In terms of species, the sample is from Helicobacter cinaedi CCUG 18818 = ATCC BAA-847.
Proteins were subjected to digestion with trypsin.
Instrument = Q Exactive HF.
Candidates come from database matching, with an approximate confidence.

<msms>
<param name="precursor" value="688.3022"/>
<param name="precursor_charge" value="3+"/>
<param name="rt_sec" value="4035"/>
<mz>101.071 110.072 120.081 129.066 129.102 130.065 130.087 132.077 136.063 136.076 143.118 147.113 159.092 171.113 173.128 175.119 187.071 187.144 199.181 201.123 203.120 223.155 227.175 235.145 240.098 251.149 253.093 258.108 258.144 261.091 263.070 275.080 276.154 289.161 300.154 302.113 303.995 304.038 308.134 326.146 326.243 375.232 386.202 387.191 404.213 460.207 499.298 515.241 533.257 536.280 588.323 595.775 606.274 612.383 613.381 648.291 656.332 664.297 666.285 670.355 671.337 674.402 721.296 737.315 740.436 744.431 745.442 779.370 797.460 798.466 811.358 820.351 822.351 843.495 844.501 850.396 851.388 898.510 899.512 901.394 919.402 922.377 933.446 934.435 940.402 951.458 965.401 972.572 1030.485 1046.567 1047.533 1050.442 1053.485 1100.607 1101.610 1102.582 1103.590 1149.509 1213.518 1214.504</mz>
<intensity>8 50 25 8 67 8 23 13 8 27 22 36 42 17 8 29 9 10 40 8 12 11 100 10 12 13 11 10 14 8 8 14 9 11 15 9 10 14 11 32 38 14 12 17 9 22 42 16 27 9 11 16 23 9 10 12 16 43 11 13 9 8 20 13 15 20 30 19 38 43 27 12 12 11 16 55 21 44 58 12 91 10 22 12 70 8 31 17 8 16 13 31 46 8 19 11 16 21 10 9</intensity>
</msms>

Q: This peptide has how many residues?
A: 18 residues in total.

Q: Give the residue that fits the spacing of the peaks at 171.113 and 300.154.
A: Peak-to-peak difference 129.041; matches glutamate (E), residue mass 129.043.

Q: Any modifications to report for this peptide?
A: Yes. Mods: oxidation on M11.

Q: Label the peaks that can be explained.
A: {"101.071": "immonium Q", "110.072": "immonium H", "129.102": "y1-H2O", "130.087": "y1-NH3", "143.118": "a2", "147.113": "y1", "159.092": "immonium W", "171.113": "b2", "258.144": "y2-H2O", "276.154": "y2", "300.154": "b3", "386.202": "y3-H2O", "387.191": "y3-NH3", "404.213": "y3", "515.241": "y4-H2O", "533.257": "y4", "536.280": "b5", "664.297": "y5", "779.370": "b8", "850.396": "b9", "933.446": "b10-H2O", "951.458": "b10", "965.401": "y7", "1213.518": "b12"}

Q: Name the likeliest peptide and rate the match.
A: IGEVHDGAATM[Oxidation]DWMEQEK [0.99]
Looks chimeric with: GAGSGFTGGALPVQR [z=2] - b2 129.066, y1 175.119, y4 499.298, y5 612.383, y7 740.436, y8 797.460, y9 898.510